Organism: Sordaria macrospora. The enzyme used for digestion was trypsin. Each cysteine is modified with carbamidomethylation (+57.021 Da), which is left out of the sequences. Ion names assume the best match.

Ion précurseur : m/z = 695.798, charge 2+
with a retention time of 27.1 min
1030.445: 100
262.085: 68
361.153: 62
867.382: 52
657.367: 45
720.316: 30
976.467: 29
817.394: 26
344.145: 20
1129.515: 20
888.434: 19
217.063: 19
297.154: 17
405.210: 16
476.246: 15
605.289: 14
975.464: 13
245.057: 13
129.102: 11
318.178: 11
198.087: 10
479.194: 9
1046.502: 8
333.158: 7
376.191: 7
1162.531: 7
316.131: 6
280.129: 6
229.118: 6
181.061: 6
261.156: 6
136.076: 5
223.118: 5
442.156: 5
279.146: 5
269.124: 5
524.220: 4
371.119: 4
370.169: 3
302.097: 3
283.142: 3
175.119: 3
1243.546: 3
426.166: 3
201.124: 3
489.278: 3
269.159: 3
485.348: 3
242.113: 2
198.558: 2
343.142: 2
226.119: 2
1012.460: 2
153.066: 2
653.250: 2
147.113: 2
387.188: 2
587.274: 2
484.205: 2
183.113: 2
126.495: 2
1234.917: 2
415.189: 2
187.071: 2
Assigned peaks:
ion	m/z
y1-H2O	129.102
imm(Y)	136.076
y1	147.113
b2-CH4SO	198.087
b2-NH3	245.057
y2	261.156
b2	262.085
b3-CH4SO	297.154
y3	318.178
a3	333.158
b3-H2O	343.142
b3	361.153
y4	405.210
int(YFN[Deamidated])	426.166
y5	476.246
b4	524.220
y6-H2O	587.274
y6	605.289
y7	720.316
y8	867.382
y9	1030.445
y10	1129.515
Peptide call: M[Oxidation]NVYFN[Deamidated]EASGNK
Conf.: 99%
PTMs: oxidation on M1 and deamidation on N6
Chemical formula: C59H87N15O22S
Theoretical neutral mass: 1389.5871 Da
Share of listed intensity explained: 61%
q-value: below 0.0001
Protein match: Tubulin beta chain (SMACR_00640, A0A8S8ZB69)
Location: 1-12
Stretches of unproven order: M1-N2